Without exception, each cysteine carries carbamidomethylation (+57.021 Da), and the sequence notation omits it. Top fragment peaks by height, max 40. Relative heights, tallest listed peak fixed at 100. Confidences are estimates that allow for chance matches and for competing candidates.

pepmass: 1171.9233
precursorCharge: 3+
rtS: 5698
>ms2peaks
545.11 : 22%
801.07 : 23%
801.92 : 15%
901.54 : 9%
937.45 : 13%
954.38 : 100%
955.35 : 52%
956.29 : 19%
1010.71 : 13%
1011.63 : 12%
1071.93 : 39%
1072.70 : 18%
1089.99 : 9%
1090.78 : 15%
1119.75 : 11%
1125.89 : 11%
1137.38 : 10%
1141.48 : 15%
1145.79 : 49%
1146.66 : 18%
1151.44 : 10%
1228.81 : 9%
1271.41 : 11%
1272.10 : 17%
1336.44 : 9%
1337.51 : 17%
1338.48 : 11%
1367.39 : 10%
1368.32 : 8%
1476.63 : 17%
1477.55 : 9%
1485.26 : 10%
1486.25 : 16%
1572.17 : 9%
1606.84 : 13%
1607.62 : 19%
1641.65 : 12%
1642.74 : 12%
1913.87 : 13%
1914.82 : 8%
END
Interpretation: unidentified
Observed mass: 3512.748 Da

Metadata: The peptides result from digestion with trypsin. The technique used to fragment the peptides was CID. Fragments were measured at unit resolution, so match them within 0.5 m/z.